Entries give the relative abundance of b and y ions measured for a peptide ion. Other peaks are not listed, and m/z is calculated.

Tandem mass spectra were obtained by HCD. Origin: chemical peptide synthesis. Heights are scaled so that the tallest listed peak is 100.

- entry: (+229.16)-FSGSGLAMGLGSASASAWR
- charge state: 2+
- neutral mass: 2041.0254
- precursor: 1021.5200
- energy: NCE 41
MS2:
• peak 175.119 / 98 [y1]
• peak 361.198 / 25 [y2]
• peak 377.239 / 87 [b1]
• peak 432.235 / 13 [y3]
• peak 464.271 / 43 [b2]
• peak 519.267 / 40 [y4]
• peak 521.292 / 39 [b3]
• peak 590.305 / 22 [y5]
• peak 608.324 / 45 [b4]
• peak 665.346 / 100 [b5]
• peak 677.337 / 15 [y6]
• peak 748.374 / 12 [y7]
• peak 778.430 / 94 [b6]
• peak 835.406 / 10 [y8]
• peak 849.467 / 91 [b7]
• peak 892.427 / 28 [y9]
• peak 980.507 / 16 [b8]
• peak 1037.529 / 49 [b9]
• peak 1062.533 / 30 [y11]
• peak 1150.613 / 10 [b10]
• peak 1193.573 / 19 [y12]
• peak 1264.610 / 19 [y13]
• peak 1434.716 / 17 [y15]
• peak 1665.801 / 12 [y18]

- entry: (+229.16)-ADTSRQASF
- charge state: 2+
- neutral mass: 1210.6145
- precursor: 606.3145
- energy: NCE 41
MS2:
• peak 166.086 / 32 [y1]
• peak 253.118 / 28 [y2]
• peak 301.207 / 21 [b1]
• peak 380.711 / 47 [b5²⁺]
• peak 416.234 / 88 [b2]
• peak 444.740 / 13 [b6²⁺]
• peak 452.214 / 2 [y4]
• peak 456.215 / 4 [y8²⁺]
• peak 480.259 / 10 [b7²⁺]
• peak 517.282 / 54 [b3]
• peak 523.775 / 20 [b8²⁺]
• peak 604.314 / 53 [b4]
• peak 608.315 / 8 [y5]
• peak 695.347 / 14 [y6]
• peak 760.415 / 21 [b5]
• peak 796.395 / 100 [y7]
• peak 911.422 / 24 [y8]

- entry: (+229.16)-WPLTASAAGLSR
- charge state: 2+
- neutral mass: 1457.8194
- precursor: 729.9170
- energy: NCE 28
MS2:
• peak 175.119 / 8 [y1]
• peak 262.151 / 1 [y2]
• peak 416.250 / 100 [b1]
• peak 503.294 / 1 [y5]
• peak 513.302 / 2 [b2]
• peak 522.296 / 3 [y11²⁺]
• peak 574.331 / 1 [y6]
• peak 626.386 / 3 [b3]
• peak 661.363 / 3 [y7]
• peak 732.400 / 4 [y8]
• peak 798.471 / 2 [b5]
• peak 833.448 / 5 [y9]
• peak 885.503 / 1 [b6]
• peak 946.532 / 2 [y10]
• peak 956.540 / 2 [b7]
• peak 1027.577 / 2 [b8]
• peak 1043.584 / 56 [y11]
• peak 1084.599 / 2 [b9]
• peak 1284.715 / 1 [b11]

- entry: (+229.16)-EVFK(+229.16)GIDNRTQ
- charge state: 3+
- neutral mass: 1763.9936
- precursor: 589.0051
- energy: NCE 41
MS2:
• peak 147.076 / 12 [y1]
• peak 248.124 / 10 [y2]
• peak 359.213 / 44 [b1]
• peak 404.225 / 4 [y3]
• peak 458.281 / 33 [b2]
• peak 481.807 / 17 [b4²⁺]
• peak 510.318 / 27 [b5²⁺]
• peak 518.268 / 100 [y4]
• peak 566.860 / 12 [b6²⁺]
• peak 580.833 / 3 [y8²⁺]
• peak 605.350 / 18 [b3]
• peak 624.374 / 63 [b7²⁺]
• peak 633.295 / 9 [y5]
• peak 654.367 / 7 [y9²⁺]
• peak 681.395 / 23 [b8²⁺]
• peak 703.901 / 10 [y10²⁺]
• peak 803.401 / 20 [y7]

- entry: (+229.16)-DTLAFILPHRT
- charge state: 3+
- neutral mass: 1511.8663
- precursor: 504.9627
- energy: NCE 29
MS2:
• peak 207.116 / 2 [y3²⁺]
• peak 255.643 / 25 [y4²⁺]
• peak 276.167 / 3 [y2]
• peak 312.185 / 8 [y5²⁺]
• peak 368.727 / 1 [y6²⁺]
• peak 413.226 / 6 [y3]
• peak 446.245 / 5 [b2]
• peak 510.278 / 100 [y4]
• peak 559.329 / 11 [b3]
• peak 623.362 / 27 [y5]
• peak 630.366 / 50 [b4]
• peak 736.446 / 10 [y6]
• peak 777.434 / 67 [b5]
• peak 883.515 / 3 [y7]
• peak 890.518 / 25 [b6]
• peak 954.552 / 1 [y8]
• peak 1003.603 / 3 [b7]

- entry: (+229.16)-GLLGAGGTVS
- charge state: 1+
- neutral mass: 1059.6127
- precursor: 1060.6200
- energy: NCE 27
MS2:
• peak 287.192 / 10 [b1]
• peak 400.276 / 28 [b2]
• peak 513.360 / 57 [b3]
• peak 570.381 / 35 [b4]
• peak 641.418 / 54 [b5]
• peak 698.440 / 20 [b6]
• peak 755.461 / 18 [b7]
• peak 856.509 / 73 [b8]
• peak 955.577 / 100 [b9]

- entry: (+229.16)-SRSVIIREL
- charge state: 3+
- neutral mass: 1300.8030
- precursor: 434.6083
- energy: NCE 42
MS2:
• peak 132.102 / 17 [y1]
• peak 237.155 / 54 [b2²⁺]
• peak 261.145 / 2 [y2]
• peak 265.668 / 3 [y4²⁺]
• peak 280.671 / 22 [b3²⁺]
• peak 317.202 / 18 [b1]
• peak 330.206 / 37 [b4²⁺]
• peak 386.748 / 64 [b5²⁺]
• peak 417.246 / 57 [y3]
• peak 443.290 / 28 [b6²⁺]
• peak 493.311 / 4 [y8²⁺]
• peak 530.330 / 100 [y4]
• peak 643.414 / 51 [y5]
• peak 659.404 / 10 [b4]
• peak 742.482 / 17 [y6]
• peak 772.488 / 13 [b5]
• peak 829.514 / 17 [y7]

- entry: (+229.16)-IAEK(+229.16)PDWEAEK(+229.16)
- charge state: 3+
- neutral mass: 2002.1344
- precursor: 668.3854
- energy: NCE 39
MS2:
• peak 343.254 / 17 [b1]
• peak 376.276 / 21 [y1]
• peak 414.291 / 8 [b2]
• peak 450.800 / 15 [b4²⁺]
• peak 499.326 / 3 [b5²⁺]
• peak 505.318 / 11 [y2]
• peak 543.334 / 12 [b3]
• peak 556.839 / 100 [b6²⁺]
• peak 576.355 / 21 [y3]
• peak 649.879 / 3 [b7²⁺]
• peak 705.398 / 11 [y4]
• peak 714.400 / 10 [b8²⁺]
• peak 730.911 / 6 [y8²⁺]
• peak 749.919 / 5 [b9²⁺]
• peak 795.432 / 4 [y9²⁺]
• peak 814.440 / 5 [b10²⁺]
• peak 830.951 / 16 [y10²⁺]
• peak 891.477 / 46 [y5]
• peak 900.592 / 4 [b4]
• peak 1006.504 / 2 [y6]
• peak 1103.557 / 23 [y7]
• peak 1112.672 / 4 [b6]

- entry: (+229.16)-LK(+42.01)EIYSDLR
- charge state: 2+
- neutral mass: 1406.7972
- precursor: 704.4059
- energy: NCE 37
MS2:
• peak 175.119 / 17 [y1]
• peak 288.203 / 100 [y2]
• peak 343.254 / 11 [b1]
• peak 490.262 / 1 [y4]
• peak 513.360 / 9 [b2]
• peak 642.402 / 22 [b3]
• peak 653.325 / 2 [y5]
• peak 755.486 / 17 [b4]
• peak 766.409 / 5 [y6]
• peak 895.452 / 4 [y7]
• peak 918.550 / 7 [b5]
• peak 1005.582 / 2 [b6]
• peak 1065.557 / 6 [y8]
• peak 1120.609 / 40 [b7]
• peak 1233.693 / 3 [b8]